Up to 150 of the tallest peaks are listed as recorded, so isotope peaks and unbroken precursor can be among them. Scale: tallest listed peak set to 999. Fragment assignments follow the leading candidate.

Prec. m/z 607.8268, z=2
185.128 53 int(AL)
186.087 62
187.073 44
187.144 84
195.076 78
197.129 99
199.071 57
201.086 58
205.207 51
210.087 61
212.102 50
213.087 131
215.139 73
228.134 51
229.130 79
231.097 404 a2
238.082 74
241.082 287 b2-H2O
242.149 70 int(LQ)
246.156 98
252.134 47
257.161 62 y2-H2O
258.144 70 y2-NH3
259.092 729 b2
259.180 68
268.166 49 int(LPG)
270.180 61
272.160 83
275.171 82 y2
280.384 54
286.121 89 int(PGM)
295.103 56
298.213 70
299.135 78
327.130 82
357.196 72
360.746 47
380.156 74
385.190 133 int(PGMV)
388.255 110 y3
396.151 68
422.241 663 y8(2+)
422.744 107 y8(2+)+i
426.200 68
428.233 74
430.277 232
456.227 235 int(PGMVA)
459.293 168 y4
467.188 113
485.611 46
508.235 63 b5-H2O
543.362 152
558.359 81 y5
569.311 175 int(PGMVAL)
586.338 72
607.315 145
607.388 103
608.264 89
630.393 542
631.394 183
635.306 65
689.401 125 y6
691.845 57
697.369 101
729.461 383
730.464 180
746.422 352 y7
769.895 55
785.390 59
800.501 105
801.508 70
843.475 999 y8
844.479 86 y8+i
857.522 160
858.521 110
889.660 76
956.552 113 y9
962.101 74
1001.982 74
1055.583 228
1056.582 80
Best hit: EELPGMVALQK (confidence 99%)
PTMs: none
Share of listed intensity explained: 48%
Organism: Chlorobaculum tepidum
Stretches of unproven order: Q10-K11

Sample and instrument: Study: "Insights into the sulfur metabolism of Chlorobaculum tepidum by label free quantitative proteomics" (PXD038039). The biological source of the sample is Chlorobaculum tepidum TLS. Recorded for this sample: material: whole cell lysate; time: 20 hours post incubation. Protein cleavage by trypsin. Ions fragmented via HCD.